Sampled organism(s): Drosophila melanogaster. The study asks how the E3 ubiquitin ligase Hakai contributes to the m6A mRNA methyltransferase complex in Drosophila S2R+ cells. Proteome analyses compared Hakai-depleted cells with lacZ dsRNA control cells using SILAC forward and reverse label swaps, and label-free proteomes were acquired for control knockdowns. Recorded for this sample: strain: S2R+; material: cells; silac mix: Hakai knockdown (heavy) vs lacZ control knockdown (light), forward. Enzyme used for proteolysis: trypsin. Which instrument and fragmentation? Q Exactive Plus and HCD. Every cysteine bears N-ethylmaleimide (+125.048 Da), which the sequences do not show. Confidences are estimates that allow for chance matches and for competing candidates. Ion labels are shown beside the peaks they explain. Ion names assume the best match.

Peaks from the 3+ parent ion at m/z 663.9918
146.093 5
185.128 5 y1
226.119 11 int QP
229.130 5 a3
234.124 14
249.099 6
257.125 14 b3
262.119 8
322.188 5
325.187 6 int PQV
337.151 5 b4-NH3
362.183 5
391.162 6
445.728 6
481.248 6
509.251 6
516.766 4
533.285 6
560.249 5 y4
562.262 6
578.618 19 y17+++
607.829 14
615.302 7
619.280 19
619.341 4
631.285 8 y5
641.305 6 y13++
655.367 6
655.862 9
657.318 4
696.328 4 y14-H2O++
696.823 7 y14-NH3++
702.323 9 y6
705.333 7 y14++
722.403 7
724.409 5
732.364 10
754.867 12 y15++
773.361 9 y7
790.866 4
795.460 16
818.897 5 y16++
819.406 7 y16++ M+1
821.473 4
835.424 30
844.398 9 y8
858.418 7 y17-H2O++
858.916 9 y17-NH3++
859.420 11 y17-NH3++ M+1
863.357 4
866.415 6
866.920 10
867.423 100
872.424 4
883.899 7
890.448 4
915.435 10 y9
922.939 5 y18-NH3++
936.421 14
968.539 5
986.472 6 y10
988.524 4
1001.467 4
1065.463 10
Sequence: GAQPQVQGTHAAAAAANNM(ox)R(+10)
Estimated probability: 98%
PTMs: oxidation on M19 and a heavy SILAC label on R20; Calculated monoisotopic mass: 1988.9474 Da; Backbone bonds with an ion: 13 of 19; Protein match: Polyadenylate-binding protein (pAbp, P21187); Position in protein: 469-488; Protein's organism: Drosophila melanogaster; Residues whose order the peaks leave open: G1-Q3, G8-H10, N17-M19